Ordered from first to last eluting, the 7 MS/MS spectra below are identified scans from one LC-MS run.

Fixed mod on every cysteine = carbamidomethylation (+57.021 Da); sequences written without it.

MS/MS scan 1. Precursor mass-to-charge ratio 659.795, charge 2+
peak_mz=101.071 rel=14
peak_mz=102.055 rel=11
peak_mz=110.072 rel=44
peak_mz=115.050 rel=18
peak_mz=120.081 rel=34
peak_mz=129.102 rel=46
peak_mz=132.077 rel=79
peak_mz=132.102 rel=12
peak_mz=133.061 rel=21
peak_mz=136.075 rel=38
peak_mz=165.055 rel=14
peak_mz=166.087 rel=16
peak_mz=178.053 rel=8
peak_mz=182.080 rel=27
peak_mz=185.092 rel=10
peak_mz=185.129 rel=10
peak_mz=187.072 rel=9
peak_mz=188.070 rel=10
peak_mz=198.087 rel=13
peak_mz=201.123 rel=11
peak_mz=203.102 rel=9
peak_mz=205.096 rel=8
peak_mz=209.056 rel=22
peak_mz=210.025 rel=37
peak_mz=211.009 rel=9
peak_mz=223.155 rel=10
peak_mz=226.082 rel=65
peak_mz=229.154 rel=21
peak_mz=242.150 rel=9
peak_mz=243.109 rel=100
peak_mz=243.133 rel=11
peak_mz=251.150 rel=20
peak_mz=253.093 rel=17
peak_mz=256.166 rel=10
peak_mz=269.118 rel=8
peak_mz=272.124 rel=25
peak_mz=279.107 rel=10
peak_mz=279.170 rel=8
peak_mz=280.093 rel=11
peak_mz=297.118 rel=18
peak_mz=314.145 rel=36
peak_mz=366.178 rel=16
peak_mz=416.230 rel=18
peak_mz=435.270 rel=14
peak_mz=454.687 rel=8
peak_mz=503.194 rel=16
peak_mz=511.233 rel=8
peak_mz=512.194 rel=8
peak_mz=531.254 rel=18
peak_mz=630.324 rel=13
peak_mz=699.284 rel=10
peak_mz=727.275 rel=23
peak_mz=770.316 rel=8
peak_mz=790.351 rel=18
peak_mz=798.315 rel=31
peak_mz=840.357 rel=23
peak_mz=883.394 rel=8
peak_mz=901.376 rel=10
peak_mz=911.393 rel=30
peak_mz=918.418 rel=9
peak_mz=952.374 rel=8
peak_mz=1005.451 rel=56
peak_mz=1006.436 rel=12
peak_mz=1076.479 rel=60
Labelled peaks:
166.087,y1 +F
279.170,y2 +I
416.230,y3 +H
531.254,y4 +D
630.324,y5 +V
790.351,y6 +C
918.418,y7 +Q
1005.451,y8 +S
1076.479,y9 +A
243.109,b2 +NQ
314.145,b3 +A
901.376,y7-17
226.082,b2-17
297.118,b3-17
511.233,b5-18
770.316,b7-18
512.194,b9-17(2+)
223.155,int HI-28
251.150,int HI
253.093,int DH
366.178,int DHI
503.194,int QCVD
101.071,immonium Q
110.072,immonium H
120.081,immonium F
Proposed sequence: NQASQCVDHIF, 99%
Bonds covered: 9 of 10; Residues the ladder does not order: N1-Q2

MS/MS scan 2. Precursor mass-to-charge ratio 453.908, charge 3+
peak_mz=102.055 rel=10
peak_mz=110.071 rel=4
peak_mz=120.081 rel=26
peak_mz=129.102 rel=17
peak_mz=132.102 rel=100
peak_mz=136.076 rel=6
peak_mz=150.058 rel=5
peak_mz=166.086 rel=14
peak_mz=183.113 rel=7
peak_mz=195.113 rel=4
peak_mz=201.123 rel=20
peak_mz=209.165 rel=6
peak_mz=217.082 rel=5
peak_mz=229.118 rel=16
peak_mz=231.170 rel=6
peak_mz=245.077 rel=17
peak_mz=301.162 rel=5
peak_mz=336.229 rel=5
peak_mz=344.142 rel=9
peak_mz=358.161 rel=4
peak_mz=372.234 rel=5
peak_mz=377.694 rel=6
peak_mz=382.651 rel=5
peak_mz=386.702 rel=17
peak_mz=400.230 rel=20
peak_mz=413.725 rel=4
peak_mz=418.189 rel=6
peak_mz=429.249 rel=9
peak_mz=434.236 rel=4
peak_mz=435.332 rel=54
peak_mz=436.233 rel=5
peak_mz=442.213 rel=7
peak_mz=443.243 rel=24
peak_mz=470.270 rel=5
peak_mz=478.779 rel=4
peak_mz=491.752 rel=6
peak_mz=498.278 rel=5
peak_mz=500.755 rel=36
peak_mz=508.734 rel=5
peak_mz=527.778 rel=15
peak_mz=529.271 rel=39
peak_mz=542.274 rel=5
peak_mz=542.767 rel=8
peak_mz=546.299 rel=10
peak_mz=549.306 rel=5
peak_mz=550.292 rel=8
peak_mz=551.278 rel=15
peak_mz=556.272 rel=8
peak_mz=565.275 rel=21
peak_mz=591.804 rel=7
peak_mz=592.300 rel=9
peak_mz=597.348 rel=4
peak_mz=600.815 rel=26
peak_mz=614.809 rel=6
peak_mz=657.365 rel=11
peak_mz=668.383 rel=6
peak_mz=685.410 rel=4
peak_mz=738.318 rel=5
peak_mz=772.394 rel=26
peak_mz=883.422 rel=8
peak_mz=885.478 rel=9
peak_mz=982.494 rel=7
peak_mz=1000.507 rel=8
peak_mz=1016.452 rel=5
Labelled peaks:
132.102,y1 +L
231.170,y2 +V
301.162,b3 +RSG
400.230,b4 +V
529.271,b5 +E
657.365,b6 +K
772.394,b7 +D
386.702,b7(2+)
885.478,b8 +L
443.243,b8(2+)
1000.507,b9 +D
500.755,b9(2+)
565.275,b10(2+) +E
614.809,b11(2+) +V
377.694,b7-18(2+)
434.236,b8-18(2+)
982.494,b9-18
491.752,b9-18(2+)
556.272,b10-18(2+)
372.234,a4
201.123,int VE-28
217.082,int DE-28
229.118,int VE
245.077,int DE
344.142,int DLD
358.161,int LDE
102.055,immonium E
Proposed sequence: RSGVEKDLDEVL, 99%
Bonds covered: 9 of 11; Residues the ladder does not order: R1-G3

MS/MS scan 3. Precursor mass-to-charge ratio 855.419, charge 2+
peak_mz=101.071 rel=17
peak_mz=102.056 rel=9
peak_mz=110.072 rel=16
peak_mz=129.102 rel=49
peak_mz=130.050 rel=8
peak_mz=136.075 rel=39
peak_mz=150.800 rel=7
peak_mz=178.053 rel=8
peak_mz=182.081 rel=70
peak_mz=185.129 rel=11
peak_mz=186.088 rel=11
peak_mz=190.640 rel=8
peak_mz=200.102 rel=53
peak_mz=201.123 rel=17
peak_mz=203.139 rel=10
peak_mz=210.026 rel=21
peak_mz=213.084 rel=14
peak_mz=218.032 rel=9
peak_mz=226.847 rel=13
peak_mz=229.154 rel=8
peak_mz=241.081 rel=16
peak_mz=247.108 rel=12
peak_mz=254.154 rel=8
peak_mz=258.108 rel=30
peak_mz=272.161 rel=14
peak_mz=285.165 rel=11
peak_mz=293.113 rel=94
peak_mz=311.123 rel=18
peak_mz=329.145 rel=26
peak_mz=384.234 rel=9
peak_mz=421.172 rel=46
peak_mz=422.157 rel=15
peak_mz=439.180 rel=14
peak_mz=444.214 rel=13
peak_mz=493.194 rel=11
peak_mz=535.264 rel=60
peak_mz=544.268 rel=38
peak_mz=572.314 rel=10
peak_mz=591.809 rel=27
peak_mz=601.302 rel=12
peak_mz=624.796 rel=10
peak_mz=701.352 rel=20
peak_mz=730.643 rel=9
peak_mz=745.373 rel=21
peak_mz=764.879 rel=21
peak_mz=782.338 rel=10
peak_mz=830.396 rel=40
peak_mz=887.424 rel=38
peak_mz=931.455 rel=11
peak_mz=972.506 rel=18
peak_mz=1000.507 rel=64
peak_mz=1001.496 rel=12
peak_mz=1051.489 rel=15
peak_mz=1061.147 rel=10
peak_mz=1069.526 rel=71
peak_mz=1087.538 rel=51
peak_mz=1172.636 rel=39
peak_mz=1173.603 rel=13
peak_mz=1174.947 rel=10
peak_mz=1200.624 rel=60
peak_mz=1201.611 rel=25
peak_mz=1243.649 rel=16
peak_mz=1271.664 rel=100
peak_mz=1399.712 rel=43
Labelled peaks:
182.081,y1 +Y
311.123,y2 +E
439.180,y3 +Q
285.165,b2 +RQ
384.234,b3 +V
572.314,b5 +ST
701.352,b6 +E
830.396,b7 +E
887.424,b8 +G
444.214,b8(2+)
1000.507,b9 +L
1087.538,b10 +S
544.268,b10(2+)
1200.624,b11 +L
1271.664,b12 +A
1399.712,b13 +Q
764.879,b14(2+) +E
293.113,y2-18
421.172,y3-18
422.157,y3-17
493.194,y4-17
1069.526,b10-18
535.264,b10-18(2+)
591.809,b11-18(2+)
972.506,a9
185.129,int LA
200.102,int AQ
201.123,int LS
258.108,int QE
272.161,int SLA
329.145,int AQE
101.071,immonium Q
102.056,immonium E
136.075,immonium Y
Proposed sequence: RQVSTEEGLSLAQEY, 99%
Bonds covered: 12 of 14; Residues the ladder does not order: R1-Q2, S4-T5

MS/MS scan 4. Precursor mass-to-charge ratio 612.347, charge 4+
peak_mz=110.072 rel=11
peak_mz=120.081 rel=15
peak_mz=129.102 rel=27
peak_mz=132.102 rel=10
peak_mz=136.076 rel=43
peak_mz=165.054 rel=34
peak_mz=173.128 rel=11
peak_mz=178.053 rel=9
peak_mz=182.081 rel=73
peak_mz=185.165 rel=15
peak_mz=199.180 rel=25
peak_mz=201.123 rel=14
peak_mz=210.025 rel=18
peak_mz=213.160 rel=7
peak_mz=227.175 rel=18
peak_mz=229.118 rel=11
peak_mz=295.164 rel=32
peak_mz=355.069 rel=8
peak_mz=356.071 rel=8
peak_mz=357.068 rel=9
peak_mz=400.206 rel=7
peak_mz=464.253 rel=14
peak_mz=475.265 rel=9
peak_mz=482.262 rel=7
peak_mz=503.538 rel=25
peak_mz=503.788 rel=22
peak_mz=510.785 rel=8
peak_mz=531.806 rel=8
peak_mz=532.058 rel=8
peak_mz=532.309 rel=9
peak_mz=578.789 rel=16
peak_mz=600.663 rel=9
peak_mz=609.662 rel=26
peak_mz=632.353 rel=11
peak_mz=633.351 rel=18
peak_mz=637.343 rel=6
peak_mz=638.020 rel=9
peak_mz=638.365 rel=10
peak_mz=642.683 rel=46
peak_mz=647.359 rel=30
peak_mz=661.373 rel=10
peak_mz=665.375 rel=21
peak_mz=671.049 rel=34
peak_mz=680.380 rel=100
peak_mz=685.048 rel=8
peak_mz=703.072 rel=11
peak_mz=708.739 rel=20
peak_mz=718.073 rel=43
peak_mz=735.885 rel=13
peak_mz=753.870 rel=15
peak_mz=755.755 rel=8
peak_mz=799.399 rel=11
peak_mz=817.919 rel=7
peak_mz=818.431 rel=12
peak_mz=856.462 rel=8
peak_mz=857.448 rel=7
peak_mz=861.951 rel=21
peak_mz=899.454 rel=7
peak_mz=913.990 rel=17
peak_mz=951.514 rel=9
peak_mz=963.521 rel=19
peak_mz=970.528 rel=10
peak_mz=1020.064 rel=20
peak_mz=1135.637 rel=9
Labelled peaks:
182.081,y1 +Y
295.164,y2 +L
799.399,b7
400.206,b7(2+)
464.253,b8(2+) +K
578.789,b10(2+) +ND
735.885,b13(2+) +KSV
857.448,b15(2+) +KD
913.990,b16(2+) +L
609.662,b16(3+)
963.521,b17(2+) +V
642.683,b17(3+)
1020.064,b18(2+) +I
680.380,b18(3+)
718.073,b19(3+) +L
185.165,int LV-28
199.180,int IL-28
201.123,int DL-28
213.160,int LV
227.175,int IL
229.118,int DL
136.076,immonium Y
Proposed sequence: RQKAEADKNDKSVKDLVILLY, 99%
Bonds covered: 10 of 20; Residues the ladder does not order: R1-D7, N9-D10, K11-V13, K14-D15

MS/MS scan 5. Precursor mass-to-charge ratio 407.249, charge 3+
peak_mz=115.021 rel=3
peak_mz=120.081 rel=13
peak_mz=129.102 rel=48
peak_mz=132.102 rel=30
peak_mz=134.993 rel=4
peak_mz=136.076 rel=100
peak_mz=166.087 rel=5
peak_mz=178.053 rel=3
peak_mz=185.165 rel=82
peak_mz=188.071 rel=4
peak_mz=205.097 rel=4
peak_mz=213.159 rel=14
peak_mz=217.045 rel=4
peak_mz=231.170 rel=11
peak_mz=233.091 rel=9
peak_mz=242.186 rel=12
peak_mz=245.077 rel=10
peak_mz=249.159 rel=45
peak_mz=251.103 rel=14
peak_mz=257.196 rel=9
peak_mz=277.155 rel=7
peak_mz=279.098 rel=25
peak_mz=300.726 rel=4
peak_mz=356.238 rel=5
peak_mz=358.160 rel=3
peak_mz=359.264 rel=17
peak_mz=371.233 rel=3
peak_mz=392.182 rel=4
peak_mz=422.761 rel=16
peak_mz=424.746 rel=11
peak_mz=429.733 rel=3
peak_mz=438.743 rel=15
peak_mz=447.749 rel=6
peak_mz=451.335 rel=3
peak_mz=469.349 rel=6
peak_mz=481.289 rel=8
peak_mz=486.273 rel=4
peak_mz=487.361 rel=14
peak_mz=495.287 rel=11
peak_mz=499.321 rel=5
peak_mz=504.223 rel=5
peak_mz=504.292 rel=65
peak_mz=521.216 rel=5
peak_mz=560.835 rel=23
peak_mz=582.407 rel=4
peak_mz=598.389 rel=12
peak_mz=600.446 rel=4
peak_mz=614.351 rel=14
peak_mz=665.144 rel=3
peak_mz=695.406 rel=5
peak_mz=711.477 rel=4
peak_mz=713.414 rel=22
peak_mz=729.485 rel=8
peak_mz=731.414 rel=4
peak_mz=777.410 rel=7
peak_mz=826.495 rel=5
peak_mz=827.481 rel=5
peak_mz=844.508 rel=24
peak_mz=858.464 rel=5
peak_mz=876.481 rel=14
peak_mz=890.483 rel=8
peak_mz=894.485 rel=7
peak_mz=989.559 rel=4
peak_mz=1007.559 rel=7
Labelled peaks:
132.102,y1 +I
231.170,y2 +V
359.264,y3 +K
487.361,y4 +K
600.446,y5 +L
300.726,y5(2+)
729.485,y6 +E
844.508,y7 +D
422.761,y7(2+)
504.292,y8(2+) +Y
560.835,y9(2+) +L
213.159,b2 +VL
989.559,b8
495.287,b8(2+)
469.349,y4-18
711.477,y6-18
356.238,y6-18(2+)
826.495,y7-18
827.481,y7-17
185.165,a2
242.186,int LK
245.077,int DE
249.159,int LY-28
251.103,int YD-28
257.196,int KK
277.155,int LY
279.098,int YD
358.160,int DEL
392.182,int LYD
499.321,int ELKK
136.076,immonium Y
Proposed sequence: VLYDELKKVI, 99%
Bonds covered: 9 of 9; Residues the ladder does not order: none

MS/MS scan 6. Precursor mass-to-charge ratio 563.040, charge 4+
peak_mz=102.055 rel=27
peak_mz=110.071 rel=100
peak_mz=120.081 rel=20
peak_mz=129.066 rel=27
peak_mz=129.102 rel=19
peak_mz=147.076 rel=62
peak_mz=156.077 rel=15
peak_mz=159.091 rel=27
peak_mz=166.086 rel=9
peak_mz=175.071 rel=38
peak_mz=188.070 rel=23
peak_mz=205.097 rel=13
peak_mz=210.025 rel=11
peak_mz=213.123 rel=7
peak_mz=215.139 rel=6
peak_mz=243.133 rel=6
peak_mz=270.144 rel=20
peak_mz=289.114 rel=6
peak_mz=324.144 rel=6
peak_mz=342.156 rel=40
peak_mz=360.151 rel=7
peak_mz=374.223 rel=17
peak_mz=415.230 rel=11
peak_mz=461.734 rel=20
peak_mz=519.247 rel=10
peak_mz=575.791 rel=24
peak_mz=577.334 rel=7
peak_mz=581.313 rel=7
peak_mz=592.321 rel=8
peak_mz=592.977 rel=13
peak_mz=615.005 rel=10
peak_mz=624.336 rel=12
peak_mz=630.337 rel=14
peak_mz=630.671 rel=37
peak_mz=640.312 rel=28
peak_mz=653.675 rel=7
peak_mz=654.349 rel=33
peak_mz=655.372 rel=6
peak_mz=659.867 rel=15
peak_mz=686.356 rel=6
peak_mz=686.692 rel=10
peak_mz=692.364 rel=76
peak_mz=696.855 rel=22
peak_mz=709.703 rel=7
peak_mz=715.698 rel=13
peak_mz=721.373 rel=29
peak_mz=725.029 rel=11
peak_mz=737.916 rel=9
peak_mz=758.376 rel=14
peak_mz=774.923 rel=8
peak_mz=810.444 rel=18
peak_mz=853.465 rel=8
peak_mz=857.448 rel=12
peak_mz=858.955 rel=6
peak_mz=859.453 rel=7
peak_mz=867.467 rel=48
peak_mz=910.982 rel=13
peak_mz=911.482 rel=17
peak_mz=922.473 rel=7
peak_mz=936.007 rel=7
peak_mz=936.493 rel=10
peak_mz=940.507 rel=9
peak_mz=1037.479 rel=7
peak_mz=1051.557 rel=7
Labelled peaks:
205.097,y1 +W
342.156,y2 +H
461.734,y7(2+)
519.247,y8(2+) +D
575.791,y9(2+) +L
640.312,y10(2+) +E
696.855,y11(2+) +L
592.977,y14(3+) +REV
630.671,y15(3+) +I
654.349,y16(3+) +A
692.364,y17(3+) +N
721.373,y18(3+) +S
175.071,b2 +SS
289.114,b3 +N
360.151,b4 +A
758.376,b7 +IRE
857.448,b8 +V
324.144,y2-18
936.493,y15-18(2+)
147.076,a2
215.139,int LE-28
243.133,int LE
102.055,immonium E
110.071,immonium H
159.091,immonium W
Proposed sequence: SSNAIREVLELDSIRSHHW, 99%
Bonds covered: 13 of 18; Residues the ladder does not order: R6-E7, S13-H17

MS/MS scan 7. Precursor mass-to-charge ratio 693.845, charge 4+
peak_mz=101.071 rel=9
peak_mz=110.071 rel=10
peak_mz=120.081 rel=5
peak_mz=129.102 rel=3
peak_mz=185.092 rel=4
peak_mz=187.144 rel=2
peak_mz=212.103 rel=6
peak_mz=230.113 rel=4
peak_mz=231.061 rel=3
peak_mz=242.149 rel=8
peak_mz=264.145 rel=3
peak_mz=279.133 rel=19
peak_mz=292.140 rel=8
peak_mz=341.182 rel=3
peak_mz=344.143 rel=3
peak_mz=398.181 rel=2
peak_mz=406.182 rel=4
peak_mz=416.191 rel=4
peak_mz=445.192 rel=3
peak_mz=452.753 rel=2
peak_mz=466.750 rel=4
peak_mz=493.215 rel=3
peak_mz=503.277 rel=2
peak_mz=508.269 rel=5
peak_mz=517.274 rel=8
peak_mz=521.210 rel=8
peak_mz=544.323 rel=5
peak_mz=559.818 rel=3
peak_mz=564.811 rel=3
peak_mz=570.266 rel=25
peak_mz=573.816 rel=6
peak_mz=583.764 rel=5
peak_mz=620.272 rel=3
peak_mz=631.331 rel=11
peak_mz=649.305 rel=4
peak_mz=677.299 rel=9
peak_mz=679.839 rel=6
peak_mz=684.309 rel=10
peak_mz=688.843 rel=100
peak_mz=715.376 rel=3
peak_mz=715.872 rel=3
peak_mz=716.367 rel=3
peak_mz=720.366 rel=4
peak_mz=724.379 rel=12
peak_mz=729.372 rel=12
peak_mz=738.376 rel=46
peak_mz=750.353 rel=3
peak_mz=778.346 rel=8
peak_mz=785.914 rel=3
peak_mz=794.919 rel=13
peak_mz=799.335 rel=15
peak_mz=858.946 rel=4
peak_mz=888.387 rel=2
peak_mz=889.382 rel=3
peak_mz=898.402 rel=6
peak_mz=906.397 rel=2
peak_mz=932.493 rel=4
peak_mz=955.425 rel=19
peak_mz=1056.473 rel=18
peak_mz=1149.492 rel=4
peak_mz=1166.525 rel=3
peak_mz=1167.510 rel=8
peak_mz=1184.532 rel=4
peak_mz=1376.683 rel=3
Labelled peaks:
279.133,y2 +PY
416.191,y3 +H
570.266,y5 +PG
684.309,y6 +N
799.335,y7 +D
898.402,y8 +V
955.425,y9 +G
1056.473,y10 +T
1184.532,y11 +Q
649.305,y12(2+) +I
544.323,b5
932.493,b9
466.750,b9(2+)
517.274,b10(2+) +T
573.816,b11(2+) +L
631.331,b12(2+) +D
1376.683,b13 +D
688.843,b13(2+)
738.376,b14(2+) +V
794.919,b15(2+) +I
858.946,b16(2+) +Q
398.181,y3-18
1166.525,y11-18
1167.510,y11-17
583.764,y11-18(2+)
508.269,b10-18(2+)
564.811,b11-18(2+)
679.839,b13-18(2+)
729.372,b14-18(2+)
785.914,b15-18(2+)
185.092,int PS
212.103,int NP
230.113,int QT
231.061,int DD
242.149,int IQ
292.140,int PGH
344.143,int LDD
406.182,int NPGH
445.192,int TLDD
101.071,immonium Q
110.071,immonium H
120.081,immonium F
Proposed sequence: RAKSTPSGFTLDDVIQTGVDNPGHPY, 99%
Bonds covered: 16 of 25; Residues the ladder does not order: R1-T5, P6-F9, P22-G23, P25-Y26

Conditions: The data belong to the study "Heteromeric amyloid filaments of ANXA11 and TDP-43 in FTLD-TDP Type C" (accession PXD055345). Species: Homo sapiens. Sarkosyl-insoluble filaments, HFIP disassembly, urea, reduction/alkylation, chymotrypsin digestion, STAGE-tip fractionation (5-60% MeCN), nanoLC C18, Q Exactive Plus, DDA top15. Sample details: material: prefrontal cortex, sarkosyl-insoluble filament extract; clinical group: FTLD-TDP type C; extract: sarkosyl-insoluble, chymotrypsin digest; fraction: 1. Digestion was done with chymotrypsin. Peptides were fragmented with HCD and the spectra were recorded on Q Exactive Plus.